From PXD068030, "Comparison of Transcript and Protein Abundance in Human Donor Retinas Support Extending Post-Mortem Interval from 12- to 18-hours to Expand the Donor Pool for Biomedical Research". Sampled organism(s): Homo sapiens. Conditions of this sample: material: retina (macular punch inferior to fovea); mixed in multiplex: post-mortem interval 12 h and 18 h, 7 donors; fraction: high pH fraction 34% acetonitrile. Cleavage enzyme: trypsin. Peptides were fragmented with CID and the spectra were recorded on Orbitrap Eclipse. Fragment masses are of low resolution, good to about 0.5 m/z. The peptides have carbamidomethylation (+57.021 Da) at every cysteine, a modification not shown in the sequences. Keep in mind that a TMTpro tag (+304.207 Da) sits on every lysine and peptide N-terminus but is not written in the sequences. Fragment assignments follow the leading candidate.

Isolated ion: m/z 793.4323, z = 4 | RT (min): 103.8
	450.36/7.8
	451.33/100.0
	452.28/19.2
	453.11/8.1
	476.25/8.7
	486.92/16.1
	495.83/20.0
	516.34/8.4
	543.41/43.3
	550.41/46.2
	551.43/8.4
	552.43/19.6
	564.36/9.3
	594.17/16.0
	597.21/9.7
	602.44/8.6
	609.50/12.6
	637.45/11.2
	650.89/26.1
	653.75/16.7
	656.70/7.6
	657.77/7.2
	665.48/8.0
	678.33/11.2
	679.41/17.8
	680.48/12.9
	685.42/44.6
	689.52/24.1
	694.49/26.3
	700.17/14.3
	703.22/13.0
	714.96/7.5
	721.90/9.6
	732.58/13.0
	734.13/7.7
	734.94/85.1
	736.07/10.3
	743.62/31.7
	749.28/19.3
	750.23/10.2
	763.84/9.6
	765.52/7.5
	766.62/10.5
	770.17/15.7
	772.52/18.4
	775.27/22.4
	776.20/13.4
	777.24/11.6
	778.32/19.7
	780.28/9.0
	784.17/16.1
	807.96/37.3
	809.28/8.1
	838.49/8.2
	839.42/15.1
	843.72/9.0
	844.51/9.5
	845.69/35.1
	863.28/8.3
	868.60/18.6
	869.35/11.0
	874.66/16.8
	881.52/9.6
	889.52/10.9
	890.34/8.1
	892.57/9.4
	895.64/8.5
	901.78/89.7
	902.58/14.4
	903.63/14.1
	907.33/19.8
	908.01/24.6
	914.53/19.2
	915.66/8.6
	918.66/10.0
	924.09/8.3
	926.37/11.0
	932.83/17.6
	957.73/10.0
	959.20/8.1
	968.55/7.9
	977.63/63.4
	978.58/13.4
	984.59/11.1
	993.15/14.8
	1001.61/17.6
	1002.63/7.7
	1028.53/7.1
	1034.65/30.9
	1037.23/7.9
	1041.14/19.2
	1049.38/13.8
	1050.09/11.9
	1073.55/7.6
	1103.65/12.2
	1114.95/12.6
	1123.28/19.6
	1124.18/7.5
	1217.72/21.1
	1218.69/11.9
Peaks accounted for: y1 451.33; y14 2+ 977.63; y2 550.41; b4-H2O 685.42; y15 2+ 1034.65; b8 1217.72; b17 2+ 1123.28; y1 M+1 452.28; y3 679.41; y4 839.42; b15 2+ 993.15; b7 1103.65; b8 M+1 1218.69; y5 926.37; b5 889.52; b14 2+ 957.73; b3 602.44; y2 M+1 551.43; y14-H2O 2+ 968.55; y6 1073.55
Call: ALLTWTLNPQIDNEALFSCEVK (high)
Precursor error: +0.7 ppm
Bond coverage: 12 of 21
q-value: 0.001
Source protein: Immunoglobulin superfamily member 21 (IGSF21, Q96ID5)
Location: 303-324
Protein's organism: Homo sapiens